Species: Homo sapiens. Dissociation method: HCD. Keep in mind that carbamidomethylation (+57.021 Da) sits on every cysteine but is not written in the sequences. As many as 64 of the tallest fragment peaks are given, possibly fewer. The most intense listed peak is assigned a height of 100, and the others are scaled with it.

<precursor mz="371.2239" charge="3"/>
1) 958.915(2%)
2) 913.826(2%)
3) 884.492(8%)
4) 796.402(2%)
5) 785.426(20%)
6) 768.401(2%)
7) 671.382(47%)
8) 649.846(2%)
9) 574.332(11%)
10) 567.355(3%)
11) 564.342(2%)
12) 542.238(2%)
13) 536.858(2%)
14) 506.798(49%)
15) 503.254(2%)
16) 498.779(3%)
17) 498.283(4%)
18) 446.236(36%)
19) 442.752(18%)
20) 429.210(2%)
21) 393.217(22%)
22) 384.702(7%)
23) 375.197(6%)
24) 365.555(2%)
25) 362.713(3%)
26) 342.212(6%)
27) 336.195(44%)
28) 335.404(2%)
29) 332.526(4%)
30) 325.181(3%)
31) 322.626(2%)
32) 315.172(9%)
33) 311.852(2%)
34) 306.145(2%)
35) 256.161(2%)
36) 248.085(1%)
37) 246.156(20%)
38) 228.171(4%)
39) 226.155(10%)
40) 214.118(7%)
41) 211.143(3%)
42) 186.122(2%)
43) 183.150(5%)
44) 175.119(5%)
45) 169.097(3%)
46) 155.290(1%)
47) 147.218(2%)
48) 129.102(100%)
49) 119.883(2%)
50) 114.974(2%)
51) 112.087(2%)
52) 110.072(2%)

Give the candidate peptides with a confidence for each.
VKVNPKAEAR
Confidence: secure, 99%

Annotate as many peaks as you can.
112.087 is imm R-NH3 | 175.119 is y1 | 186.122 is int VN-CO | 211.143 is b2-NH3 | 214.118 is int VN | 226.155 is int PK | 228.171 is b2 | 246.156 is y2 | 336.195 is y6++ | 342.212 is int KVN | 375.197 is y3 | 384.702 is y7-NH3++ | 393.217 is y7++ | 429.210 is y4-NH3 | 442.752 is y8++ | 446.236 is y4 | 498.283 is y9-NH3++ | 506.798 is y9++ | 574.332 is y5 | 671.382 is y6 | 768.401 is y7-NH3 | 785.426 is y7 | 884.492 is y8

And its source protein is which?
Ketosamine-3-kinase (FN3KRP, Q9HA64), residues 40 to 49.

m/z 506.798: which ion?
The m/z 506.798 peak is y9++, meaning the last 9 residues (KVNPKAEAR), charge 2+.

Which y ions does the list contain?
y1, y2, y3, y4, y5, y6, y7, y8 and y9.

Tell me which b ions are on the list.
b2.